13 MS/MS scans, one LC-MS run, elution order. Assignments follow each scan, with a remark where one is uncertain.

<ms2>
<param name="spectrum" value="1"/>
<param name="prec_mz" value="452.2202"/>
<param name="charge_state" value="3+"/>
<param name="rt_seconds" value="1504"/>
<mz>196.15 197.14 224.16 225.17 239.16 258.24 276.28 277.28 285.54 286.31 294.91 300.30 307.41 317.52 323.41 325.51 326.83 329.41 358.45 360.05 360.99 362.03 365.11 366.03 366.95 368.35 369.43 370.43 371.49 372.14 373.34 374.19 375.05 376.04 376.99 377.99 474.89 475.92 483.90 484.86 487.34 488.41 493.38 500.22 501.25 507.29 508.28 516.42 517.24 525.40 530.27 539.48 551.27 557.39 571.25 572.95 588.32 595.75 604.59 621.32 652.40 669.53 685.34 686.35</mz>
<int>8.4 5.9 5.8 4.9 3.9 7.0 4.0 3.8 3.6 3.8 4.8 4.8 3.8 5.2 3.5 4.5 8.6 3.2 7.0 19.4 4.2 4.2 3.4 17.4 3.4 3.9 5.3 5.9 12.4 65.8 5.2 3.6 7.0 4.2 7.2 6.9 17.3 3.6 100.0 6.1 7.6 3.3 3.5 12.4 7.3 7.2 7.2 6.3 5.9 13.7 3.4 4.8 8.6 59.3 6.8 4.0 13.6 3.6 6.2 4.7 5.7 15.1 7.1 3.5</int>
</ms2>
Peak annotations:
mz,ion
326.83,y5++
372.14,y9+++ or b3-NH3
474.89,y8-H2O++
483.90,y8++
500.22,b4-H2O
551.27,y4
557.39,y9++
652.40,y5
Sequences that fit: {"QLM(+15.99)EANTTM(+15.99)RK": "probable"}

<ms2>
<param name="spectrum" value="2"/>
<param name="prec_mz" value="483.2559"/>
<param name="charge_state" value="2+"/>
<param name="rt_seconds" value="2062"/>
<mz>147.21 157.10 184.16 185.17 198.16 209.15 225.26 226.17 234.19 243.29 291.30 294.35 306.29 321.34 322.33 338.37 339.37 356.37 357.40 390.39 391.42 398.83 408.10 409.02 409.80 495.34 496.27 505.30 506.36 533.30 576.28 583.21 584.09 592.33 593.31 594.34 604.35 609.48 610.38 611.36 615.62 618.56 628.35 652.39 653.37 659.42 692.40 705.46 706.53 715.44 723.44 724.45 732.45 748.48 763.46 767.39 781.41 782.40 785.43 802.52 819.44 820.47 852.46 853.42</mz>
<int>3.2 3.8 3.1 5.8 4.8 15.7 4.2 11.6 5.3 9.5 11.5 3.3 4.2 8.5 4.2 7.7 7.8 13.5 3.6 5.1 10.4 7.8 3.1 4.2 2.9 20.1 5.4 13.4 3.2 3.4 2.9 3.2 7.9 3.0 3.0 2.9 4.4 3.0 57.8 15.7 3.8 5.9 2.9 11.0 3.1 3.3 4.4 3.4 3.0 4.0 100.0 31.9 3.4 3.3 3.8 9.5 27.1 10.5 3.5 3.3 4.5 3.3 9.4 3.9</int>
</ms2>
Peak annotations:
mz,ion
147.21,y1
225.26,b2-H2O
226.17,b2-NH3
234.19,y2
243.29,b2
338.37,b3-H2O
339.37,b3-NH3
356.37,b3
357.40,b3 iso1
495.34,y4
496.27,y4 iso1
592.33,y5-H2O
593.31,y5-NH3
610.38,y5
611.36,y5 iso1
705.46,y6-H2O
715.44,b6-NH3
723.44,y6
724.45,y6 iso1
732.45,b6
802.52,b7-NH3
819.44,b7
Sequences that fit: {"NKLDNFSK": "confident"}

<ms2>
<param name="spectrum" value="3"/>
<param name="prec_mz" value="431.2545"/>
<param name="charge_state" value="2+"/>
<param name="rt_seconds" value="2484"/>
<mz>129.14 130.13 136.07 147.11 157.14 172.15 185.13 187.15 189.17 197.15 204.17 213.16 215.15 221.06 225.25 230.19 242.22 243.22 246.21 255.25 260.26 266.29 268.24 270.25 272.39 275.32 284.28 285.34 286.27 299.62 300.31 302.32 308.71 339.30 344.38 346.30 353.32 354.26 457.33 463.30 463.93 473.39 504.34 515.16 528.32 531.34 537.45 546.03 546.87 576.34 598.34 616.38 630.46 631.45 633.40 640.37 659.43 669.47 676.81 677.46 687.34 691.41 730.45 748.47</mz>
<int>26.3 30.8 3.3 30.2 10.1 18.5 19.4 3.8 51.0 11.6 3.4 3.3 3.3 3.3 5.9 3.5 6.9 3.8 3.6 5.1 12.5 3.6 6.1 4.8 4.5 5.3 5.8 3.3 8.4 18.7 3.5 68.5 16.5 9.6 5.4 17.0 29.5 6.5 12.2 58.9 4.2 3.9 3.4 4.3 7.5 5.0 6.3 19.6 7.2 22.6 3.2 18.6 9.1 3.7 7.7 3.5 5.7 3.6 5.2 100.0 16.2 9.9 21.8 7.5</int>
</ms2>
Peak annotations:
mz,ion
129.14,y1-H2O
130.13,y1-NH3
147.11,y1
157.14,a2
185.13,b2
187.15,y2-NH3
204.17,y2
268.24,b3-H2O
275.32,y3
286.27,b3
339.30,y7++
463.30,y5
576.34,y6
640.37,b7-H2O
659.43,y7-H2O
677.46,y7
730.45,y8-H2O
748.47,y8
Sequences that fit: {"LATISTAGK": "probable"}

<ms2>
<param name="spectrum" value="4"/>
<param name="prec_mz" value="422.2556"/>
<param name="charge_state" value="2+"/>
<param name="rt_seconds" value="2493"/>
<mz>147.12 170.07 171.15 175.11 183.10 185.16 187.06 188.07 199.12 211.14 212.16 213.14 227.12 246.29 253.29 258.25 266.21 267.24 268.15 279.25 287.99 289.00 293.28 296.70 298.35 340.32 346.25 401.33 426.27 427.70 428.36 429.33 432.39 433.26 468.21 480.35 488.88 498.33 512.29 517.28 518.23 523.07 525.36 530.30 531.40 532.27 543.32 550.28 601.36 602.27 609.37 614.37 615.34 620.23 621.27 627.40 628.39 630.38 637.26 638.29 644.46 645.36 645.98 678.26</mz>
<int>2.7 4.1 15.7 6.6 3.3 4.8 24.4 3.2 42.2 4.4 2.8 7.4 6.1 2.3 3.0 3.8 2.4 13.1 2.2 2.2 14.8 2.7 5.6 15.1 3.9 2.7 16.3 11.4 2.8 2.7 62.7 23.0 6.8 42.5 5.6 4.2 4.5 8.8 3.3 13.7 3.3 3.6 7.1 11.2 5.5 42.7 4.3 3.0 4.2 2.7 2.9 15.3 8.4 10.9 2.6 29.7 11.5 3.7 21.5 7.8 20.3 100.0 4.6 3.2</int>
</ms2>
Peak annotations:
mz,ion
171.15,a2
175.11,y1
199.12,b2
346.25,y3
433.26,y4
480.35,b5-H2O
498.33,b5
532.27,y5
627.40,y6-H2O
645.36,y6
Sequences that fit: {"VVIVSGNR": "probable"}

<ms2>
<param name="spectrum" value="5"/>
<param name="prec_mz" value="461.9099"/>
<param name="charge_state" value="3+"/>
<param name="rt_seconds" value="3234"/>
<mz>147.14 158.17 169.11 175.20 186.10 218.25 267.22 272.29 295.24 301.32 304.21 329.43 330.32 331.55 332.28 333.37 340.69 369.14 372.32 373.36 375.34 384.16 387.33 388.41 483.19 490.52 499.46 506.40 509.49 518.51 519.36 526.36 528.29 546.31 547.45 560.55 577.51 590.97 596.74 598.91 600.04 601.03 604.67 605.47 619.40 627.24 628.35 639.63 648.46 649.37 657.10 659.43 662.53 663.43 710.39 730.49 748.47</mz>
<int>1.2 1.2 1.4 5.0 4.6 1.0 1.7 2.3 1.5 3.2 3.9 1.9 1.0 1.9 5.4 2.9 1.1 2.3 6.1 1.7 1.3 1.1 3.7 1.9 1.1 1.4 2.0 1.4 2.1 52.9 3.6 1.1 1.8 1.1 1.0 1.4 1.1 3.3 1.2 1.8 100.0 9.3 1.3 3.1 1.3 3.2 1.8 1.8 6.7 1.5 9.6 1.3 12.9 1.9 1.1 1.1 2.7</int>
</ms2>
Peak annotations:
mz,ion
175.20,y1
186.10,b2
369.14,y3-H2O
387.33,y3
499.46,b8++
509.49,y8-H2O++
518.51,y8++
600.04,y9++
605.47,b10++
657.10,y10++
662.53,y5-H2O
663.43,y5-H2O iso1
Sequences that fit: {"ANYLEIHRPDR": "confident"}

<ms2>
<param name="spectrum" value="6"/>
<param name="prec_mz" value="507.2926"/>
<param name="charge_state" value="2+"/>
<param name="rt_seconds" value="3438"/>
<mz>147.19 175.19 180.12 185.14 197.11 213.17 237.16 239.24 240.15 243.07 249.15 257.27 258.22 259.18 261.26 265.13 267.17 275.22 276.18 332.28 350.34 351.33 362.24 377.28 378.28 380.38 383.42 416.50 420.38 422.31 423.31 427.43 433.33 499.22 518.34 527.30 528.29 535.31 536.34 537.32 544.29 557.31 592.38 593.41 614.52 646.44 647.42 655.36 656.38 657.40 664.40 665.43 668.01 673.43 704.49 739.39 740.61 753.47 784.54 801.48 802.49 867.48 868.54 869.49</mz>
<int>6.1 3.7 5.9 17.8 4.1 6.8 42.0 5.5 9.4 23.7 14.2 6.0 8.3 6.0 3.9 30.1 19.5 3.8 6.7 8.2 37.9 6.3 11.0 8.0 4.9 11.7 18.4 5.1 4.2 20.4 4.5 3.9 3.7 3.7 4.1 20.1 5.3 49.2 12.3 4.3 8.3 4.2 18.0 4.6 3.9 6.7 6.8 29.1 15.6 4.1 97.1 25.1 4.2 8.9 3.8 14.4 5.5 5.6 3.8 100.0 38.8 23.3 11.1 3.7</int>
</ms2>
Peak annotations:
mz,ion
147.19,y1
185.14,a2
213.17,b2
240.15,b4++
257.27,y2-H2O
258.22,y2-NH3
275.22,y2
332.28,b3-H2O
350.34,b3
351.33,b3 iso1
422.31,y3
423.31,y3 iso1
518.34,y4-NH3
535.31,y4
536.34,y4 iso1
592.38,b5
593.41,b5 iso1
646.44,y5-H2O
647.42,y5-NH3
664.40,y5
665.43,y5 iso1
739.39,b6
801.48,y6
802.49,y6 iso1
867.48,b7
868.54,b7 iso1
Sequences that fit: {"LVHELFQK": "confident"}

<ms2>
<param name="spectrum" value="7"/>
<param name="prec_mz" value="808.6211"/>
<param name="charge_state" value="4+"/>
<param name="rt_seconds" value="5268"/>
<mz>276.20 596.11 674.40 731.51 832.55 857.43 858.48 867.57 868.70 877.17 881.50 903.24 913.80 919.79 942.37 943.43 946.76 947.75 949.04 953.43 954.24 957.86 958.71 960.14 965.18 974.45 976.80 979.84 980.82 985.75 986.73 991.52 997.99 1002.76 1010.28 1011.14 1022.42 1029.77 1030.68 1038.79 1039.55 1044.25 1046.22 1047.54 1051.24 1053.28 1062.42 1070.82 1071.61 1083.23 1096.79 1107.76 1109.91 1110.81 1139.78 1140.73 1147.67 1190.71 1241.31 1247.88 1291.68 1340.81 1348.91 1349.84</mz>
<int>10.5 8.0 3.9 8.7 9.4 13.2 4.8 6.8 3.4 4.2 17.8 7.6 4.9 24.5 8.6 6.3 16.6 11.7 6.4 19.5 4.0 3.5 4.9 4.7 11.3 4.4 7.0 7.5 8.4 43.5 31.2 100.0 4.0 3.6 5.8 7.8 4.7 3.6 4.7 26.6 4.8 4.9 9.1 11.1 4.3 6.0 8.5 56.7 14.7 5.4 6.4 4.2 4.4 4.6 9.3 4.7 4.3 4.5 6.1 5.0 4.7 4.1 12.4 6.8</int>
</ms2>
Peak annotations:
mz,ion
276.20,y2
731.51,y19+++
867.57,y14++
881.50,y23+++
919.79,y24+++
946.76,y16++
953.43,y25+++
991.52,y26+++
1022.42,b9-H2O
1046.22,y18++
1096.79,y19++
Sequences that fit: {"LM(+15.99)NTDFNSTTAQSAYHNENRLDLTSDTR": "probable"}

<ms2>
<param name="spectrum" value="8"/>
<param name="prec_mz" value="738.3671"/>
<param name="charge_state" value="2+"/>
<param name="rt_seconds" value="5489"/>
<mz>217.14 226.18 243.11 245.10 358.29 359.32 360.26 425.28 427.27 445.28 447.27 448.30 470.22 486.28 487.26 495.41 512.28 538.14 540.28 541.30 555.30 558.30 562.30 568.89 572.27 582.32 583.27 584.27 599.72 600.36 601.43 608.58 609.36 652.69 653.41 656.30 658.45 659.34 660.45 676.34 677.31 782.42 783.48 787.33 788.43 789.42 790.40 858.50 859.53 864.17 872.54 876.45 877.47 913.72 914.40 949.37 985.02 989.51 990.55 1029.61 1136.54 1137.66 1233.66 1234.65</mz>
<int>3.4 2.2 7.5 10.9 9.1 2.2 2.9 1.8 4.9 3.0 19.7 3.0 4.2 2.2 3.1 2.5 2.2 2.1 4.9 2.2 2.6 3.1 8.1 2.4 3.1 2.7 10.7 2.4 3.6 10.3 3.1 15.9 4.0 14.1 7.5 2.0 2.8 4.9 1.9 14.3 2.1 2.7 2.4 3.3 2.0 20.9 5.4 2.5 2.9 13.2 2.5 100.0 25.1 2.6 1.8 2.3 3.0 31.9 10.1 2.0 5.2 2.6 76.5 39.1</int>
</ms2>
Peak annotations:
mz,ion
226.18,b3-NH3
243.11,b3
360.26,y4
447.27,y5
448.30,y5 iso1
470.22,b5-NH3
487.26,b5
495.41,y10++
562.30,y6
568.89,y11++
572.27,a6
582.32,b6-H2O
583.27,b6-NH3
584.27,b6-NH3 iso1
600.36,b6
601.43,b6 iso1
608.58,y12-H2O++
652.69,y13++
676.34,y7
677.31,y7 iso1
782.42,b8-H2O
789.42,y8
790.40,y8 iso1
858.50,y9-H2O
876.45,y9
877.47,y9 iso1
914.40,b9
989.51,y10
990.55,y10 iso1
1029.61,b10
1136.54,y11
1137.66,y11 iso1
1233.66,y12
1234.65,y12 iso1
Sequences that fit: {"NGAPFISINDSGGAR": "confident"}

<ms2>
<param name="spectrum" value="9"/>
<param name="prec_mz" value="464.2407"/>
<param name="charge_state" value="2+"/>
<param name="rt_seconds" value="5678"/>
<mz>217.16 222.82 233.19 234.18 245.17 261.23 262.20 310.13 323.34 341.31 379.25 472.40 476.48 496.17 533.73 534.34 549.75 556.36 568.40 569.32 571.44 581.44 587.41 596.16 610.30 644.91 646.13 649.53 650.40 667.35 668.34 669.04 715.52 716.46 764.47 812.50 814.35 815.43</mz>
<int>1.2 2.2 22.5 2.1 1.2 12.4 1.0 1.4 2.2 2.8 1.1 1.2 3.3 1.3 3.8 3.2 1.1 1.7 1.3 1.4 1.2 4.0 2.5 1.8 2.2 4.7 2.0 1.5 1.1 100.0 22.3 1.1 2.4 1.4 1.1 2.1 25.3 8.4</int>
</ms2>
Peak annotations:
mz,ion
233.19,a2
261.23,b2
610.30,y4
667.35,y5
668.34,y5 iso1
814.35,y6
815.43,y6 iso1
Sequences that fit: {"IFGNWYK": "confident"}

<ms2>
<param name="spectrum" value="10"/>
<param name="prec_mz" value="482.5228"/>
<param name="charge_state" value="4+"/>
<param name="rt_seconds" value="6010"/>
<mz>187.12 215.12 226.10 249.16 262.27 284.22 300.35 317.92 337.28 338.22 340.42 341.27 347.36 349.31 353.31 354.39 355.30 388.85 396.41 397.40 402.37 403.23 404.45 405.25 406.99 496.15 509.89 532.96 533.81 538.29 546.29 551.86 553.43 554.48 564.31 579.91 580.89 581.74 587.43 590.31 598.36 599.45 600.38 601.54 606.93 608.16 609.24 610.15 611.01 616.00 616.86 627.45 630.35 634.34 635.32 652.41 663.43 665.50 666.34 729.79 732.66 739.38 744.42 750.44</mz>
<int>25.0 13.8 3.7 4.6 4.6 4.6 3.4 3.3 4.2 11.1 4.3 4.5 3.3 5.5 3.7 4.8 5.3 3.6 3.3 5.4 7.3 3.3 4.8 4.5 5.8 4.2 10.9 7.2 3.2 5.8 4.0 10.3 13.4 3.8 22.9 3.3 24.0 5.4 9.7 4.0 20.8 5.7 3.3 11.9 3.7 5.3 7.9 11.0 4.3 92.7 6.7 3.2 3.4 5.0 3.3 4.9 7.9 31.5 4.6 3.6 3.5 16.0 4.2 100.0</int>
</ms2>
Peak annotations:
mz,ion
338.22,b3-H2O
347.36,y3
551.86,y10++
587.43,y11++
598.36,b5
599.45,b5 iso1
616.00,y12++
665.50,y13++
Sequences that fit: {"KLNLEVGAGHVFDTVTVK": "probable"}

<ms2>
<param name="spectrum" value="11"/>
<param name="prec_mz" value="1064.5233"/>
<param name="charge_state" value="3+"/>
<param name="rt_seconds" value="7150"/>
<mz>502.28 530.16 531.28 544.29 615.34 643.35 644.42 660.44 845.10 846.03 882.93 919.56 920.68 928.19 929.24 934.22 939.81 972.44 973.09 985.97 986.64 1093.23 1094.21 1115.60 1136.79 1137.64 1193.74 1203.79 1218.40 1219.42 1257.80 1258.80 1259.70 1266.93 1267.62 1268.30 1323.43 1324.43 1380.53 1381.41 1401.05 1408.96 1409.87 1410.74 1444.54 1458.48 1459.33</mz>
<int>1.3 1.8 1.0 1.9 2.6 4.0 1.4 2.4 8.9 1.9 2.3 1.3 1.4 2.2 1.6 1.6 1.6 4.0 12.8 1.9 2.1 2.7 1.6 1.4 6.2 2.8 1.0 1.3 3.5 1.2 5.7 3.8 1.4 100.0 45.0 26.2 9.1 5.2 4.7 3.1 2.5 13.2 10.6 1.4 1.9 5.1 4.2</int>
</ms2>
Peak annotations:
mz,ion
643.35,b6-NH3
644.42,b6-NH3 iso1
660.44,b6
845.10,y23+++
1093.23,y20++
1136.79,y21++
1218.40,y22++
1257.80,y23-H2O++
1266.93,y23++
1323.43,y24++
1380.53,y25++
1408.96,y26++
1458.48,y27++
Sequences that fit: {"LYVGNLPYSVDDEALHQHFAQFGAVDSAK": "probable"}

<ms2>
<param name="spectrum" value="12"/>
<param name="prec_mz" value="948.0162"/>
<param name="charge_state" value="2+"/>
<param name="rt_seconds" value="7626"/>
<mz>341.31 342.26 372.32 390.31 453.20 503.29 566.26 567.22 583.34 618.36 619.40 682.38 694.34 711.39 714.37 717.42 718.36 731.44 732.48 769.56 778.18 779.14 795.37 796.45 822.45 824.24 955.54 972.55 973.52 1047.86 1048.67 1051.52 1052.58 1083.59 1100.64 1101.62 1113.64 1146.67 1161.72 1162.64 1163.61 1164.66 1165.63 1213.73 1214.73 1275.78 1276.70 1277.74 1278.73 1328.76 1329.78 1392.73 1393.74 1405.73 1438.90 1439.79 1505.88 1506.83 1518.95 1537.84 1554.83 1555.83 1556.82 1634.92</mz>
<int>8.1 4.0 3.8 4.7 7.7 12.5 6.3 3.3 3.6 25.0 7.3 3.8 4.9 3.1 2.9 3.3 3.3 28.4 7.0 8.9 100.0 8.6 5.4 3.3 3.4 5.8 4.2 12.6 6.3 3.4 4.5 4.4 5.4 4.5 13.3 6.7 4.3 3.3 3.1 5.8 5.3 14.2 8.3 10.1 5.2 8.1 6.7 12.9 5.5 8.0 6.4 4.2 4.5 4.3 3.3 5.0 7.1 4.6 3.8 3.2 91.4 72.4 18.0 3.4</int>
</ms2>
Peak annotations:
mz,ion
341.31,b3
372.32,y3-H2O
390.31,y3
503.29,y4
618.36,y5
619.40,y5 iso1
682.38,b6
714.37,y6-NH3
731.44,y6
732.48,y6 iso1
778.18,y13++
795.37,b7
796.45,b7 iso1
955.54,y8-NH3
972.55,y8
973.52,y8 iso1
1051.52,b9
1083.59,y9-NH3
1100.64,y9
1101.62,y9 iso1
1146.67,b10-H2O
1164.66,b10
1165.63,b10 iso1
1213.73,y10
1214.73,y10 iso1
1277.74,b11
1278.73,b11 iso1
1328.76,y11
1329.78,y11 iso1
1392.73,b12
1393.74,b12 iso1
1439.79,y12-H2O
1505.88,b13
1506.83,b13 iso1
1537.84,y13-NH3
1554.83,y13
1555.83,y13 iso1
1634.92,b14
Sequences that fit: {"VIQPEDLQQILDLENK": "confident"}

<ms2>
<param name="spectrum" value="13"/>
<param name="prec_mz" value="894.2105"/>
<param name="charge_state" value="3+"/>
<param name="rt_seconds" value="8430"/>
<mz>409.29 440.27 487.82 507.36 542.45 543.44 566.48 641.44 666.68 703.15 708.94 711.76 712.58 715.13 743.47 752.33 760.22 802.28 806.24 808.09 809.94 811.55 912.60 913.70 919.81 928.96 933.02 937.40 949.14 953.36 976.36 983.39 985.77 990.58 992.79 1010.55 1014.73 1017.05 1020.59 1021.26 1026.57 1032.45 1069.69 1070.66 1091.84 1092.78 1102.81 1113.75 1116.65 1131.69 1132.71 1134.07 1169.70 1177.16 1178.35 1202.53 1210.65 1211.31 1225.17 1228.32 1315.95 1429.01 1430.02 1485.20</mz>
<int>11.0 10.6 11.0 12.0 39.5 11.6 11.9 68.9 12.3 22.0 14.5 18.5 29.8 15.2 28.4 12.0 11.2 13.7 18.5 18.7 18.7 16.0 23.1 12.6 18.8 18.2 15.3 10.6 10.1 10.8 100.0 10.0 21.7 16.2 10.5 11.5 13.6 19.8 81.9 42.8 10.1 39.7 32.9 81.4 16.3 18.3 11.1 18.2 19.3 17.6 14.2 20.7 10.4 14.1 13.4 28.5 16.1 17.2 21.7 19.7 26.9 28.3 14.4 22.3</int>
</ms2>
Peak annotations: -
Sequences that fit: not identified

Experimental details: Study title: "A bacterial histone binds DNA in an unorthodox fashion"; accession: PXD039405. Experimental condition: organism: Bdellovibrio bacteriovorus; material: cells; extract: sucrose gradient top fraction (soluble cytosolic proteins); method: LTQ Orbitrap Velos, CID, 120 min stepped gradient. The peptides come from proteins digested with trypsin. Fragmentation: CID. The fragment scans are low resolution (about ±0.5 m/z).